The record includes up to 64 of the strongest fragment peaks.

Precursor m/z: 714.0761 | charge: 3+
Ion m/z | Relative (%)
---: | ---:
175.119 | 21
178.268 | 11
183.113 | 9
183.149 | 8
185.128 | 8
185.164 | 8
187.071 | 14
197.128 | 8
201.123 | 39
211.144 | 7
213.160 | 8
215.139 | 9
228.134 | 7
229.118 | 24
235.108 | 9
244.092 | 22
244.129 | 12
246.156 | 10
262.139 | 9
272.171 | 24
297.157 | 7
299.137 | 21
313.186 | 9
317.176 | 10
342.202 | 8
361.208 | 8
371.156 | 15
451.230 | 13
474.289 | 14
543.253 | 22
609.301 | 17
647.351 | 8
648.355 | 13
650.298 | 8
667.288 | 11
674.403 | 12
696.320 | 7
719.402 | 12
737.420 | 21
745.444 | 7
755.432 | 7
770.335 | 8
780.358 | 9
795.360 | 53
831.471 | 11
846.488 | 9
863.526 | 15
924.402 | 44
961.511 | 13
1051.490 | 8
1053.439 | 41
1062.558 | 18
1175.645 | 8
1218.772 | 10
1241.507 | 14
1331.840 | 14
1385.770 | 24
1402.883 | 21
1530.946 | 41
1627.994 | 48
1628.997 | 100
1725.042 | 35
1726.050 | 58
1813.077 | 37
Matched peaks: 262.139 [y2 +DK], 361.208 [y3 +V], 474.289 [y4 +L], 674.403 [y6 +TV], 745.444 [y7 +A], 846.488 [y8 +T], 961.511 [y9 +D], 1062.558 [y10 +T], 1175.645 [y11 +L], 1385.770 [y13 +PI], 229.118 [b2 +EV], 342.202 [b3 +I], 755.432 [b7], 244.129 [y2-H2O], 737.420 [b7-H2O], 201.123 [a2]
Potential peptides:
- EVIVDKAPILTDTATVLVDK | 0.99
Elemental formula: C96H166N22O32
Monoisotopic mass: 2139.2039 Da
Precursor error: +1.2 ppm
Intensity explained: 20%
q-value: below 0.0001
Source protein: Letm1 RBD domain-containing protein (g.16804, A0A1B6F424)
Position in protein: 306-325
Observed mass: 2139.206 Da

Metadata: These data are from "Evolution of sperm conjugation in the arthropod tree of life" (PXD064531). Conditions of this sample: organism: Cuerna striata; material: spermatostyles (pooled from several males); extract: SDS-PAGE gel slice, in-gel tryptic digest; fraction: gel slice 3. Proteins were digested with trypsin. Acquisition instrument: Orbitrap Fusion Lumos.